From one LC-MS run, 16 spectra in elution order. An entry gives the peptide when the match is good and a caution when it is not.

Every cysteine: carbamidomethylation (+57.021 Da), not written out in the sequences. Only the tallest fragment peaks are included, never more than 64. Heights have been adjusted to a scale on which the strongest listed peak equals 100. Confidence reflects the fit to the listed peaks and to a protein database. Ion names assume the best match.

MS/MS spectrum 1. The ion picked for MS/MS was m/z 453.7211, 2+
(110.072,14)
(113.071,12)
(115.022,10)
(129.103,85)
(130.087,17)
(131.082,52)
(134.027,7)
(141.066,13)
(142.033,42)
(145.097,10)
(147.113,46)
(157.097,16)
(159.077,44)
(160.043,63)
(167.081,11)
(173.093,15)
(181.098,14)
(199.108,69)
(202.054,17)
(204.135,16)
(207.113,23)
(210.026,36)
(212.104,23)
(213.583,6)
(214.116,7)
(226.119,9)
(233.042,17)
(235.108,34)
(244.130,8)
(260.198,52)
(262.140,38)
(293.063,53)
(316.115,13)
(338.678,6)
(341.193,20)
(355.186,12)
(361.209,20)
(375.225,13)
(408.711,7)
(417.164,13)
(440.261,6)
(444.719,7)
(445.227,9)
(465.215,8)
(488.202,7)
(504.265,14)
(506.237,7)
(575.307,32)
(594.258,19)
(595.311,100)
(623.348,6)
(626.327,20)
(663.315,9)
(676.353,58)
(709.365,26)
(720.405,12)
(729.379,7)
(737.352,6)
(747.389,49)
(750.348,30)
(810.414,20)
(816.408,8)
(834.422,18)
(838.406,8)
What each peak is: 147.113: y1 +K | 465.215: y4 +GCT | 594.258: y5 +E | 750.348: y7 +GV | 157.097: b2 +GV | 214.116: b3 +G | 130.087: y1-17 | 129.103: a2 | 444.719: prec-18^2
Candidate: GVGVEGCTK
Conf.: more likely than not, 75%
Other candidates: n/a

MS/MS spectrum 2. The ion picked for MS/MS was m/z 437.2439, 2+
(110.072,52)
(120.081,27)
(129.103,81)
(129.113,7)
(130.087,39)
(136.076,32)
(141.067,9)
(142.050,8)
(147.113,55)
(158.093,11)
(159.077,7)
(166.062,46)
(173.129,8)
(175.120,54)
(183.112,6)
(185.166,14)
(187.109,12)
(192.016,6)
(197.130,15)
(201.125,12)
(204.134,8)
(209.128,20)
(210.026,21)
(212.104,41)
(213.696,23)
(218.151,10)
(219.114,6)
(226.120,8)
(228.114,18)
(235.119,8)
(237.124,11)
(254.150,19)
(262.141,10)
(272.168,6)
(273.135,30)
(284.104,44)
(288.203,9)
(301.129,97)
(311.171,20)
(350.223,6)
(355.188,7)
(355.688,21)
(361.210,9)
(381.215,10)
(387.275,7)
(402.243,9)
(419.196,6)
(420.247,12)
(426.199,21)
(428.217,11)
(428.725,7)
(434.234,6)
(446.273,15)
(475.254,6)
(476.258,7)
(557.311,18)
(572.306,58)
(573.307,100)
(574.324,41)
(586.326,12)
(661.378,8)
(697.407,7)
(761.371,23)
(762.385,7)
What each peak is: none
Candidate: unidentified

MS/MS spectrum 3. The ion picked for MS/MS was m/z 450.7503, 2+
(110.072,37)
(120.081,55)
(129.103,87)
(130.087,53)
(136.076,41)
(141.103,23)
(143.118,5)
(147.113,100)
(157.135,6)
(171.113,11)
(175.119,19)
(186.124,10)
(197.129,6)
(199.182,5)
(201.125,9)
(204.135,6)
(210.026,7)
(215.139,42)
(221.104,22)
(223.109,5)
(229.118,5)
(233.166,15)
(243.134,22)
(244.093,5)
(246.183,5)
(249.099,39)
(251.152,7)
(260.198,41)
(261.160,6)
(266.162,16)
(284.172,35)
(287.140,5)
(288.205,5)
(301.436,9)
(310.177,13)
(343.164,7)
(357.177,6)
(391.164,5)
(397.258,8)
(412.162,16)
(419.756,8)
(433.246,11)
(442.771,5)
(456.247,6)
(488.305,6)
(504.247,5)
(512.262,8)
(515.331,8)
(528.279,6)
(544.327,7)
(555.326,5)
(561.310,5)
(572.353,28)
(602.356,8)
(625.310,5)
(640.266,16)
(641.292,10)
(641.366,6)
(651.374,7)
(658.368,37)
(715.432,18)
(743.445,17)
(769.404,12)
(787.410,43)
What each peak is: 147.113: y1 +K | 284.172: y2 +H | 397.258: y3 +I | 544.327: y4 +F | 658.368: y5 +N | 787.410: y6 +E | 243.134: b2 +IE | 357.177: b3 +N | 504.247: b4 +F | 129.103: y1-18 | 130.087: y1-17 | 266.162: y2-18 | 769.404: y6-18 | 215.139: a2 | 233.166: FI-28 internal | 244.093: EN internal | 251.152: IH internal | 261.160: FI internal | 391.164: ENF internal | 512.262: NFIH internal | 110.072: H immonium | 120.081: F immonium
Candidate: IENFIHK
Conf.: highly likely, 95%
Other candidates: n/a

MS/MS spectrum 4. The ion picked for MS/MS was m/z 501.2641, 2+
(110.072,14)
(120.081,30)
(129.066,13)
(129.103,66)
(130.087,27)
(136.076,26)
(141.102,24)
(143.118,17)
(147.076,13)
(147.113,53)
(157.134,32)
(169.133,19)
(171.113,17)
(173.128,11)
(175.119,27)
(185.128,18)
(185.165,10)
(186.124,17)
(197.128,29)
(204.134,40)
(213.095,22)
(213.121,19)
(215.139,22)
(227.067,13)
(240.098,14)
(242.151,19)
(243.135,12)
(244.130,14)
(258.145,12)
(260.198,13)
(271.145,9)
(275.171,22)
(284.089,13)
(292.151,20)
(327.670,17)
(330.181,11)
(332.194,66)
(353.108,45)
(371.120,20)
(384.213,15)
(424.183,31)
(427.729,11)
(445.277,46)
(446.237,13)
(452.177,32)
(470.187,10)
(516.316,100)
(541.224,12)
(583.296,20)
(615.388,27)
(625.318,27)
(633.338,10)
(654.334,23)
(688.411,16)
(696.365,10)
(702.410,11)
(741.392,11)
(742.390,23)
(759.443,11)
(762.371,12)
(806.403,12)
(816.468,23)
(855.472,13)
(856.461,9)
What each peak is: 175.119: y1 +R | 446.237: y4 +AAE | 583.296: y5 +H | 292.151: y5^2 | 654.334: y6 +A | 327.670: y6^2 | 384.213: y7^2 +L | 427.729: y8^2 +S | 330.181: b3-18 | 110.072: H immonium | 120.081: F immonium
Candidate: FSLAHAAER
Conf.: highly likely, 90%
Other candidates: n/a

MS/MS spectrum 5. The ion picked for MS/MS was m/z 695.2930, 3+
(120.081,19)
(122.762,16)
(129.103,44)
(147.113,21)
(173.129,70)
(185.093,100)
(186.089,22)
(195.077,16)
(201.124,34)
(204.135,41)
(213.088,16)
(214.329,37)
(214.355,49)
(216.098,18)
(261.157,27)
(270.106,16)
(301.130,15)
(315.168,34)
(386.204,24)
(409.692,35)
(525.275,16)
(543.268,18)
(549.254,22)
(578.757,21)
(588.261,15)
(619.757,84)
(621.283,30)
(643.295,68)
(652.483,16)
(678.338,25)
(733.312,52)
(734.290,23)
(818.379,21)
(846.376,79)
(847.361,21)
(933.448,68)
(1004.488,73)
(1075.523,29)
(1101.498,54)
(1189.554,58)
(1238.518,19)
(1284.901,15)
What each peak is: none
Candidate: none found

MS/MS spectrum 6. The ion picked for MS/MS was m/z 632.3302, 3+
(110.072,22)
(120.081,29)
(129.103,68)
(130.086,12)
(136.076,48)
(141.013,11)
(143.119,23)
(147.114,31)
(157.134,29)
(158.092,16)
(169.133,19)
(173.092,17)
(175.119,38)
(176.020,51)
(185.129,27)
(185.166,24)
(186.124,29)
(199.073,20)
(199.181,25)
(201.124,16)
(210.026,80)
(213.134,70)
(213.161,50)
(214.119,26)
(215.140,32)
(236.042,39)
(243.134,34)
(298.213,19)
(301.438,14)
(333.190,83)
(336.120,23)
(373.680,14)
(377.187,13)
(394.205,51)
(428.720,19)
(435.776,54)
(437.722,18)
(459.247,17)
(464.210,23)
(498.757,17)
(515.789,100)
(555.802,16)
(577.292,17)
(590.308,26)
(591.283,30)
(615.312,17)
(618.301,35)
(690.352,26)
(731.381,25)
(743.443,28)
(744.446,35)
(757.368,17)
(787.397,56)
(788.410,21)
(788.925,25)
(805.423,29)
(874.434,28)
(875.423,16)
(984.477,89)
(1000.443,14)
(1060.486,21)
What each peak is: none
Candidate: no confident match

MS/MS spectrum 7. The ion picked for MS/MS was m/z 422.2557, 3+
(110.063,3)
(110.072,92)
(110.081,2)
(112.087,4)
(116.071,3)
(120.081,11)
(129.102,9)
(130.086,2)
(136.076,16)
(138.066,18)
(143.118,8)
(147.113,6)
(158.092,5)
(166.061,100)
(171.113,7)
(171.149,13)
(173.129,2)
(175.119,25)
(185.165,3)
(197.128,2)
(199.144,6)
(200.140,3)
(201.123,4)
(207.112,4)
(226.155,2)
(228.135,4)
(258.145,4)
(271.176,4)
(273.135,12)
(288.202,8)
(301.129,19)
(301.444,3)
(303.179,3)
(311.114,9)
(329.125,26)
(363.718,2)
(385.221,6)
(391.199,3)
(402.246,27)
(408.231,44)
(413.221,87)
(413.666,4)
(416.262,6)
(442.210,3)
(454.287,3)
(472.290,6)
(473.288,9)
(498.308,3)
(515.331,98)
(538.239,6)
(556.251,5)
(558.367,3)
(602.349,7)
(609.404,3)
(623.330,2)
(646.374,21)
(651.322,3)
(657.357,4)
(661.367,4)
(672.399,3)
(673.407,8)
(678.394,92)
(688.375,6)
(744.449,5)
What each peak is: none
Candidate: none found

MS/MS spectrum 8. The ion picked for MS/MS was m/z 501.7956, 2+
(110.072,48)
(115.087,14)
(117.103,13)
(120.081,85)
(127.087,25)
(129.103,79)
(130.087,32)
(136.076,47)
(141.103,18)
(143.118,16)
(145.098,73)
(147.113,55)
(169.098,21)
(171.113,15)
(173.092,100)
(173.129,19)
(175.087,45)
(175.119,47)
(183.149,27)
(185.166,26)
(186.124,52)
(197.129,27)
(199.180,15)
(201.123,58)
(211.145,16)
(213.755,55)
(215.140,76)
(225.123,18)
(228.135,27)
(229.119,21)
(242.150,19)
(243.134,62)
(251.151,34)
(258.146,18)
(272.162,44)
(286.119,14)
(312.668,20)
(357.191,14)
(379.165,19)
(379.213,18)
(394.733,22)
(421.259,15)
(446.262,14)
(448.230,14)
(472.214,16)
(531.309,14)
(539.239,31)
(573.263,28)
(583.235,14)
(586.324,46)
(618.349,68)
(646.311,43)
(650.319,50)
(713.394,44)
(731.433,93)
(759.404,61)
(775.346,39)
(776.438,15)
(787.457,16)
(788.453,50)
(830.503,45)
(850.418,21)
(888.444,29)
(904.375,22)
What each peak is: 147.113: y1 +K | 531.309: y5 | 618.349: y6 +S | 731.433: y7 +L | 830.503: y8 +V | 173.092: b2 +TA | 272.162: b3 +V | 129.103: y1-18 | 130.087: y1-17 | 258.146: y2-18 | 145.098: a2
Candidate: TAVLSALAEK
Conf.: highly likely, 90%
Other candidates: n/a
Apparently also in the isolation window: IHQCISIGM[Oxidation]LADK (3+, m/z 501.25): 251.151: b2 | 379.213: b3 | 446.262: y4 | 539.239: b4 | 650.319: y6

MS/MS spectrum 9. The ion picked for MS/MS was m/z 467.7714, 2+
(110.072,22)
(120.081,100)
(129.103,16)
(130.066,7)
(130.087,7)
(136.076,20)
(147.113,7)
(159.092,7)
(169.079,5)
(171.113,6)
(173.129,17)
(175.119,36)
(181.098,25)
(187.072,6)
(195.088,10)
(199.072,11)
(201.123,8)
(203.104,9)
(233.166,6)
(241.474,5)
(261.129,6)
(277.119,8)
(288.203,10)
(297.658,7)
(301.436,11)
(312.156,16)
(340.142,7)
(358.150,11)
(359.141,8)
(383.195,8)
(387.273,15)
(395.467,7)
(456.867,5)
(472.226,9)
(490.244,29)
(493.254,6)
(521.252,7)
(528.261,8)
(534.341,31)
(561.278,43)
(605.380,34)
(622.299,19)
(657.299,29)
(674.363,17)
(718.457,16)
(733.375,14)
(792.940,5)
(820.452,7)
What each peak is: 175.119: y1 +R | 288.203: y2 +I | 387.273: y3 +V | 534.341: y4 +F | 605.380: y5 +A | 718.457: y6 +L | 199.072: b2-18 | 312.156: b3-18 | 383.195: b4-18 | 120.081: F immonium
Candidate: ESLAFVIR
Conf.: almost certain, 98%
Other candidates: n/a

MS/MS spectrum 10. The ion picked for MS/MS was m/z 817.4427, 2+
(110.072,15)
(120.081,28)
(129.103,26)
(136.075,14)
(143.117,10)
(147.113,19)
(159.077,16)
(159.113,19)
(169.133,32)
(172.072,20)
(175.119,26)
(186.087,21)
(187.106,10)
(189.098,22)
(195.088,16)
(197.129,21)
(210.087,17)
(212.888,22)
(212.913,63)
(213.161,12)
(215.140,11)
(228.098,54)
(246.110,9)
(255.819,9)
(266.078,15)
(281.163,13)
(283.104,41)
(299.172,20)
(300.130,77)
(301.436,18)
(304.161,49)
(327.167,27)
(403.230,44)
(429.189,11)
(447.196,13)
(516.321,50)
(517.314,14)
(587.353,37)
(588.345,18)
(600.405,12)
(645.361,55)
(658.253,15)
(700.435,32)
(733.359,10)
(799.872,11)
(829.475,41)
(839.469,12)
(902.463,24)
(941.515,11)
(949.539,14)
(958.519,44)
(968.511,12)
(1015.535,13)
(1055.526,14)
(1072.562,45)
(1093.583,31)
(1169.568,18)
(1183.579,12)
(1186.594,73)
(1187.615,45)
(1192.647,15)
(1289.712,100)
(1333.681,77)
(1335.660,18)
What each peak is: 147.113: y1 +K | 600.405: y5 | 949.539: y8 +GYE | 1093.583: y10 +GS | 1192.647: y11 +V | 1289.712: y12 +P | 645.361: y12^2 | 159.077: b2 +AS | 246.110: b3 +S | 129.103: y1-18 | 228.098: b3-18 | 327.167: b4-18 | 136.075: Y immonium
Candidate: ASSVPVGSGYEVLIQK
Conf.: almost certain, 98%
Other candidates: n/a
Apparently also in the isolation window: NGQFNNEELALVER (2+, m/z 816.90): 172.072: b2 | 175.119: y1 | 300.130: b3 | 304.161: y2 | 403.230: y3 | 447.196: b4 | 587.353: y5 | 700.435: y6 | 829.475: y7 | 958.519: y8 | 1072.562: y9 | 1333.681: y11

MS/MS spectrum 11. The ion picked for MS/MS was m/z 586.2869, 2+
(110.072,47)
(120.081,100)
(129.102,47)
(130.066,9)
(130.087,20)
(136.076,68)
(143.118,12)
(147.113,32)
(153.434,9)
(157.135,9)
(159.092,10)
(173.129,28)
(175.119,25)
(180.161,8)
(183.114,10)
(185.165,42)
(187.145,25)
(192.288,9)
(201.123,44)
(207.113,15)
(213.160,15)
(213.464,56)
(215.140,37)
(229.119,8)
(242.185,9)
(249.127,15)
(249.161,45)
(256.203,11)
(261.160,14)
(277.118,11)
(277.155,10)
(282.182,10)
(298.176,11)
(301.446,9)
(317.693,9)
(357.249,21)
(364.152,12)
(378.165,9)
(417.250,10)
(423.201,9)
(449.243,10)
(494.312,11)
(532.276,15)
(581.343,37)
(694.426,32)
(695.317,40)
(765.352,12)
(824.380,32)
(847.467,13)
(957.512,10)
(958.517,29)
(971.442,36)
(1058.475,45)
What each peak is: 175.119: y1 +R | 417.250: y3 +LE | 532.276: y4 +D | 824.380: y6 +EY | 971.442: y7 +F | 1058.475: y8 +S | 201.123: b2 +IS | 183.114: b2-18 | 173.129: a2 | 364.152: SFE internal | 120.081: F immonium | 136.076: Y immonium
Candidate: ISFEYDLER
Conf.: highly likely, 90%
Other candidates: n/a

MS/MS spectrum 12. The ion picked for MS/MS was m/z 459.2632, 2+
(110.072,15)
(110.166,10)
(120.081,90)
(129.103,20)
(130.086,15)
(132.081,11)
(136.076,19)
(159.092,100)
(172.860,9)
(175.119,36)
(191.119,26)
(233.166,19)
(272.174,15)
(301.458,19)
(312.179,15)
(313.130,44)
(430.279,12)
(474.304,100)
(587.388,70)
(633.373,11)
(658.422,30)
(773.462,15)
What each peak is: none
Candidate: no reliable match

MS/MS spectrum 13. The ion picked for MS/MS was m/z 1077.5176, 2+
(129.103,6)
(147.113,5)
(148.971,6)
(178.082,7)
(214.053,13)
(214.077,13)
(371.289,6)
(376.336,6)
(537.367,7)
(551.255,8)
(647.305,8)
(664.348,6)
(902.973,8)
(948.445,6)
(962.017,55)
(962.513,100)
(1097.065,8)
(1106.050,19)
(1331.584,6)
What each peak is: none
Candidate: unknown

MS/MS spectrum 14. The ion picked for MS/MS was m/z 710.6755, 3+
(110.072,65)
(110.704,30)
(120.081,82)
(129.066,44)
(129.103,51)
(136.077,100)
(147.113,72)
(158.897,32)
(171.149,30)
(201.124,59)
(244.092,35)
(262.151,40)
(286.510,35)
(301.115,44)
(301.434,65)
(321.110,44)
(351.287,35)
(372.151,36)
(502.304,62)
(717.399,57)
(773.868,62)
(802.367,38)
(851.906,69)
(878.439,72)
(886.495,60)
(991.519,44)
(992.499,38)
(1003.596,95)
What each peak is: none
Candidate: unidentified

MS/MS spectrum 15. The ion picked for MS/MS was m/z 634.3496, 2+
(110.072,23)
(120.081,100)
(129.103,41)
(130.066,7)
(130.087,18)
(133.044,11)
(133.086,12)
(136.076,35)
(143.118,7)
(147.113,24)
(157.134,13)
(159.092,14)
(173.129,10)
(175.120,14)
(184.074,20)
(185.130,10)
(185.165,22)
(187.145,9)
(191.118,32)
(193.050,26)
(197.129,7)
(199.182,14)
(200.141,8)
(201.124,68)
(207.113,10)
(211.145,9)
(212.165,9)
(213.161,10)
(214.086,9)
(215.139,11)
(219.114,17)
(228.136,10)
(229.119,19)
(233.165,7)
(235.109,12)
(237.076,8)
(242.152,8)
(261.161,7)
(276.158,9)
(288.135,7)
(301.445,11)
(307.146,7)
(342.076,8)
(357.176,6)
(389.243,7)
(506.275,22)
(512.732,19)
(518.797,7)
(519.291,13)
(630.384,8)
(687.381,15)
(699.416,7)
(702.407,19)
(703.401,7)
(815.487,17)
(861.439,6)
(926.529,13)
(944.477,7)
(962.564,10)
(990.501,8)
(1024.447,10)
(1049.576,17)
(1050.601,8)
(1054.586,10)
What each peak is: 147.113: y1 +K | 276.158: y2 +E | 702.407: y6 | 815.487: y7 +I | 962.564: y8 +F | 1049.576: y9 +S | 219.114: b2 +AF | 129.103: y1-18 | 130.087: y1-17 | 288.135: b3-18 | 191.118: a2 | 120.081: F immonium
Candidate: AFSFIVDLVEK
Conf.: highly likely, 90%
Other candidates: n/a

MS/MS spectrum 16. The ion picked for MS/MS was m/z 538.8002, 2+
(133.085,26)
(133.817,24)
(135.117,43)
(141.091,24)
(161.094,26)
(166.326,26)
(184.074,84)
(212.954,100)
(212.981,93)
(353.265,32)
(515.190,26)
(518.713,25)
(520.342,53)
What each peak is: none
Candidate: no reliable match

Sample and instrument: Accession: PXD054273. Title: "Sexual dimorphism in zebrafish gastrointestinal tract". The sample originates from Danio rerio. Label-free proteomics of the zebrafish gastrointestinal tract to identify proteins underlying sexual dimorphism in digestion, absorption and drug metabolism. Experimental condition: material: gastrointestinal tract. The proteins had been digested by trypsin. MS/MS on Q Exactive HF, fragmentation by HCD.